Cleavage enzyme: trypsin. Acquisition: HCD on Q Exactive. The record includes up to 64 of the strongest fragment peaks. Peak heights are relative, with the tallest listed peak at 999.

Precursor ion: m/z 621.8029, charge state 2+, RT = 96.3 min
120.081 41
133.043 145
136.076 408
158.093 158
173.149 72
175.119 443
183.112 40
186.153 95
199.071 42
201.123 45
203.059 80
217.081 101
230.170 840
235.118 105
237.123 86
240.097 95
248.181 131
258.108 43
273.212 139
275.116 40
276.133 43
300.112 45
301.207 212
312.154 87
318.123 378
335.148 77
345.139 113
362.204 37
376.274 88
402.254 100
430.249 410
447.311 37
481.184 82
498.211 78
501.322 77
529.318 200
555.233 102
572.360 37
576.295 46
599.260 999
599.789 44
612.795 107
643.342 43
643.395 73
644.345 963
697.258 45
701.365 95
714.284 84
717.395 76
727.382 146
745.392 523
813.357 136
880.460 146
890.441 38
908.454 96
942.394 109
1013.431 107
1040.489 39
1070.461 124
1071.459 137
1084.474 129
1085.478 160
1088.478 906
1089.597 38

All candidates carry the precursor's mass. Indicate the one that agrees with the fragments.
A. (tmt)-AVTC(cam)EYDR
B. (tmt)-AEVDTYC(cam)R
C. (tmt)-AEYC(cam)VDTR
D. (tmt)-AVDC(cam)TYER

B, that is, (tmt)-AEVDTYC(cam)R. Matching b and y ions: 4 for A, 13 for B, 5 for C and 3 for D.

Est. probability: 99%
Identified fragments: C(cam) immonium (133.043), Y immonium (136.076), y1-NH3 (158.093), y1 (175.119), internal DT-H2O (199.071), internal DT (217.081), intact tag (230.170), a1 (273.212), b1 (301.207), y2-NH3 (318.123), y2 (335.148), a2 (402.254), b2 (430.249), y3-NH3 (481.184), y3 (498.211), a3 (501.322), b3 (529.318), y4 (599.260), precursor-H2O(2+) (612.795), b4 (644.345), y5-NH3 (697.258), y5 (714.284), a5 (717.395), b5-H2O (727.382), b5 (745.392), y6 (813.357), a6 (880.460), b6-H2O (890.441), b6 (908.454), y7 (942.394)